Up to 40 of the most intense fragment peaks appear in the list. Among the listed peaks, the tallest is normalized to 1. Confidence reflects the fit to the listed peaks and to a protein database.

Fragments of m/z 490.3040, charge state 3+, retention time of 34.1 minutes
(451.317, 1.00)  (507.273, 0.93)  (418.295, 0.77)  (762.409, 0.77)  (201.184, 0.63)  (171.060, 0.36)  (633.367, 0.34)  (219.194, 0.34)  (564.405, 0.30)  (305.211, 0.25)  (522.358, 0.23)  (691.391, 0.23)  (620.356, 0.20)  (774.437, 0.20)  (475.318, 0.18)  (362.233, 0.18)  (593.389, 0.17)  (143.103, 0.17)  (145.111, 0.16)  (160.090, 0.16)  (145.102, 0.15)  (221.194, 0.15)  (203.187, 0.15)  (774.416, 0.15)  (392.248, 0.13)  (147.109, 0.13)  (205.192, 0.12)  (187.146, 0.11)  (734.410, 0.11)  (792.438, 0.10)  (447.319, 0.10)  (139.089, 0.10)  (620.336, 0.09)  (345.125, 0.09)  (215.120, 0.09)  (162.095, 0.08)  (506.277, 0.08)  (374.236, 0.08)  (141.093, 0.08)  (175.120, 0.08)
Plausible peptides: {"[+304.2054]-SDIATLLK[+304.2054]": "90%"}
Chemical formula: C52[13C]14H117N15[15N]2O19
Precursor error: -15.0 ppm
Backbone bonds with an ion: 7 of 7
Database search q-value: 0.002
From protein: Ubiquitin carboxyl-terminal hydrolase 15 (Usp15, Q8R5H1)
Organism: Mus musculus
Stretches of unproven order: none
Interpreted peaks:
y1	451.317
y2	564.405
b1	392.248
b2	507.273
b3	620.356
b4	691.391
b5	792.438
b5-H2O	774.437
intact tag	305.211

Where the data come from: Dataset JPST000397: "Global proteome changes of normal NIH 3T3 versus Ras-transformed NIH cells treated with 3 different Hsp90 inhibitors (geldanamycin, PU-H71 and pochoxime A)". The specimen is from Mus musculus. Conditions of this sample: material: cultured fibroblast cells; time: 24 h treatment; medium: DMEM with 10% fetal bovine serum; mixed in run: normal NIH-3T3 and Ras-transformed NIH-3T3 cells treated with vehicle (DMSO), geldanamycin, PU-H71 or pochoxime A. Cleaved with trypsin. The instrument in this experiment was TripleTOF 5600.